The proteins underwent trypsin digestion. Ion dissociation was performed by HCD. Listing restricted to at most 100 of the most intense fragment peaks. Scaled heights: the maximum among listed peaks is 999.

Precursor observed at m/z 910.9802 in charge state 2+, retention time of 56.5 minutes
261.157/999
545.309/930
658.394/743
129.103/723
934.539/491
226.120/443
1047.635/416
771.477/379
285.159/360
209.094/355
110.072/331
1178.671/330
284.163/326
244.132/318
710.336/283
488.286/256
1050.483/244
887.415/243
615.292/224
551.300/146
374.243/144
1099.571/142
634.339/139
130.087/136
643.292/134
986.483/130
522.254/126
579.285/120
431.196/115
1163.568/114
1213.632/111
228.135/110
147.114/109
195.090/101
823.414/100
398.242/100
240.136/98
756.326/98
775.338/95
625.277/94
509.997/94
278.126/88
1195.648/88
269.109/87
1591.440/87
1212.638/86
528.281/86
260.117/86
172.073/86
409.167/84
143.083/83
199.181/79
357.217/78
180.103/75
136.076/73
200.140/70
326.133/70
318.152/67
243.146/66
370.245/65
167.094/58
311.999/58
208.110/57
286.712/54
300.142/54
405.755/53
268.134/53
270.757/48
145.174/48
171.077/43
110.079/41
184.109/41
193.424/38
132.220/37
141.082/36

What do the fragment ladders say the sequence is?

A precursor at m/z 910.9802 with charge 2+ means a neutral mass of 1819.946 Da.

From the C-terminus, the y series, with water plus one proton (19.018) as its origin:
y1 147.114: +128.096 = K
y2 261.157: +114.043 = N
y3 374.243: +113.086 = L/I
y4 488.286: +114.043 = N
y5 545.309: +57.023 = G
y6 658.394: +113.085 = L/I
y7 771.477: +113.083 = L/I
y8 934.539: +163.062 = Y
y9 1047.635: +113.096 = L/I
y10 1178.671: +131.036 = M
Interval from the last y ion to the full peptide (MH+): 642.28 = an unread stretch

We read the b series from the N-terminus, starting from a proton (1.007):
b? 643.292: +642.285 = an unread stretch
b? 887.415: +244.123 = a gap that may be F + P, or L/I + M (this step gives no order)
b? 1050.483: +163.068 = Y
b? 1163.568: +113.085 = L/I

Partial sequence: [642.285 Da]MLYLLGNLNK. Read L as L or I.

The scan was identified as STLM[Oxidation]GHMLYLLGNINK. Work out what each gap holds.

- STLM[Oxidation]GH: calculated 642.280, observed 642.285
Whole peptide: calculated 1819.932 Da, measured 1819.946.

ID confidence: 99%
Matched peaks:
110.07	H immonium
129.10	y1-H2O
130.09	y1-NH3
136.08	Y immonium
147.11	y1
167.09	internal GH-CO
171.08	b2-H2O
172.07	internal GN
195.09	internal GH
200.14	internal NI-CO
228.14	internal NI
243.15	y2-H2O
244.13	y2-NH3
261.16	y2
269.11	internal HM
284.16	b3-H2O
285.16	internal LGN
318.15	internal LM[Oxidation]G
326.13	internal GHM
357.22	y3-NH3
374.24	y3
398.24	internal LLGN
431.20	b4-H2O
488.29	y4
528.28	y5-NH3
545.31	y5
615.29	a6
625.28	b6-H2O
643.29	b6
658.39	y6
710.34	b7-CH4SO
756.33	b7-H2O
771.48	y7
887.42	b8
934.54	y8
986.48	b9-CH4SO
1047.64	y9
1050.48	b9
1099.57	b10-CH4SO
1163.57	b10
1178.67	y10